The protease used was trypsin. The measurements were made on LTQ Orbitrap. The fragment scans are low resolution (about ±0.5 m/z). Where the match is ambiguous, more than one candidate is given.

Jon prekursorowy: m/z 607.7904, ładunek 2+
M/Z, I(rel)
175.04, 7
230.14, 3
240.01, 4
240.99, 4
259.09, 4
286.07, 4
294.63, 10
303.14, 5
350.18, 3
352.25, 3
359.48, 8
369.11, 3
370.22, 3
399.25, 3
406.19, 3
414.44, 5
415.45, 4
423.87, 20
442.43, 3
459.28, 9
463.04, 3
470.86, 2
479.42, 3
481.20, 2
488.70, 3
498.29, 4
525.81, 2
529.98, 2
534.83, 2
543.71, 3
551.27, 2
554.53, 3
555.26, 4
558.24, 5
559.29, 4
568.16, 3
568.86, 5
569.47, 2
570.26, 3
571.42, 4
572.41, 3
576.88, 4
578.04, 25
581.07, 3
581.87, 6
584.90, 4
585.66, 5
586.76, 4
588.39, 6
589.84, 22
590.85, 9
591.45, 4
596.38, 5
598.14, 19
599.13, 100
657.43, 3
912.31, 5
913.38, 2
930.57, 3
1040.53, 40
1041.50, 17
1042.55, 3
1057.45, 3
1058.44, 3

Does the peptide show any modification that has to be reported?
Yes (cyclisation to pyroglutamate on the N-terminus).

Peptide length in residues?
9 amino acid residues.

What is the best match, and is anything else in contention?
(pyro)-QQEEEERKR [firm]

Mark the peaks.
175.04 -> y_1, 240.01 -> b_2, 294.63 -> y_4^2+, 303.14 -> y_2, 369.11 -> b_3, 423.87 -> y_6^2+, 459.28 -> y_3, 481.20 -> b_4-NH3, 570.26 -> y_4-H2O, 588.39 -> y_4, 599.13 -> p-H2O^2+, 912.31 -> b_7, 913.38 -> b_7 M+1, 1040.53 -> b_8, 1041.50 -> b_8 M+1

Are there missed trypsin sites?
Yes, 2; the enzyme did not cut after R7 and K8.